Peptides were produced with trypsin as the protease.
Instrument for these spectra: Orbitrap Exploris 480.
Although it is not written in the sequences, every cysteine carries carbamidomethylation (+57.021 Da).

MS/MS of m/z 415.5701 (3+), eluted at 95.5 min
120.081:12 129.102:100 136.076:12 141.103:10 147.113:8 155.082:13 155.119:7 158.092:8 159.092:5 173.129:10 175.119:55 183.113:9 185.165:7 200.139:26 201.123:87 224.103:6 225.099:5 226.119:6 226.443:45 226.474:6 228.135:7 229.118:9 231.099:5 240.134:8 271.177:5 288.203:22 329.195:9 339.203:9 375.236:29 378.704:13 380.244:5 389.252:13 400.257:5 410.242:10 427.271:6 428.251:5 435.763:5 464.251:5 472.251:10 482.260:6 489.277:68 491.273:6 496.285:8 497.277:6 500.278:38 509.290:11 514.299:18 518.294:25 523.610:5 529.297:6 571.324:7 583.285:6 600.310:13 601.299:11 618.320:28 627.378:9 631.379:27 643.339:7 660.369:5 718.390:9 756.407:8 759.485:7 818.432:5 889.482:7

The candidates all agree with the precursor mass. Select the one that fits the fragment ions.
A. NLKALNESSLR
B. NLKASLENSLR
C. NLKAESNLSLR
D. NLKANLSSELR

B, peptide NLKASLENSLR.

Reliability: 0.99
Peak identities:
175.119,y1
288.203,y2
375.236,y3
489.277,y4
618.320,y5
818.432,y7
889.482,y8
509.290,y9++
228.135,b2
427.271,b4
514.299,b5
627.378,b6
158.092,y1-NH3
271.177,y2-NH3
472.251,y4-NH3
600.310,y5-H2O
601.299,y5-NH3
500.278,y9-H2O++
339.203,b3-NH3
410.242,b4-NH3
496.285,b5-H2O
497.277,b5-NH3
200.139,a2
173.129,internal SL-CO
183.113,internal SL-H2O
201.123,internal SL
400.257,internal LKAS